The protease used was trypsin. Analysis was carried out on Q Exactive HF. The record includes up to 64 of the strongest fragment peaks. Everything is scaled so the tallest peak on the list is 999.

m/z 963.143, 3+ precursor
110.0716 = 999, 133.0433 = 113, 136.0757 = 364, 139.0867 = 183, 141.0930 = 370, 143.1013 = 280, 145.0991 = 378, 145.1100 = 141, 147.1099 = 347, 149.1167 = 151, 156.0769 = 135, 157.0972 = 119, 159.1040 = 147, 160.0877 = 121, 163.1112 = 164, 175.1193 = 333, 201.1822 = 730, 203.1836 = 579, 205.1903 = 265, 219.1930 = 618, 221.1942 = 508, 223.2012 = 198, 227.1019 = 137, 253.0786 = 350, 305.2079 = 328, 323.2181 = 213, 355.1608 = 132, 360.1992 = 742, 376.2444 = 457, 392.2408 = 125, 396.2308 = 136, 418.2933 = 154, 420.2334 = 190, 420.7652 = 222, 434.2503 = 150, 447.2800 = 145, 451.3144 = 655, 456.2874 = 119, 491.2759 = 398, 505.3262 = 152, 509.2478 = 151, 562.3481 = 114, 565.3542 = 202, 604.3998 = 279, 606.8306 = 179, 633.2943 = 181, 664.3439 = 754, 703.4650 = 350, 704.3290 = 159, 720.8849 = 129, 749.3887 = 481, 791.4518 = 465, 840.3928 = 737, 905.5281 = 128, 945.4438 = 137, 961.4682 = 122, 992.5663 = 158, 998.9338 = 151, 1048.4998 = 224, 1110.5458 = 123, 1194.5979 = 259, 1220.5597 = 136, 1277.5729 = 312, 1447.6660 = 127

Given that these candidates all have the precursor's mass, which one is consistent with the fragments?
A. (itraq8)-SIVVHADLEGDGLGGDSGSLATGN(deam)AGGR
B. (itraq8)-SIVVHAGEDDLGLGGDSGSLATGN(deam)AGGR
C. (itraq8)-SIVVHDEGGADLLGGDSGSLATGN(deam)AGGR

(itraq8)-SIVVHAGEDDLGLGGDSGSLATGN(deam)AGGR (B).

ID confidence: 98%
Assigned peaks: 110.0716 Imm-H | 175.1193 y1 | 360.1992 y4 | 392.2408 b1 | 420.7652 b5++ | 447.2800 b6-H2O++ | 456.2874 b6++ | 505.3262 b2 | 604.3998 b3 | 606.8306 b9++ | 633.2943 y7 | 664.3439 b10++ | 703.4650 b4 | 704.3290 y8 | 720.8849 b11++ | 749.3887 b12++ | 961.4682 y11 | 1048.4998 y12 | 1220.5597 y14 | 1277.5729 y15 | 1447.6660 y17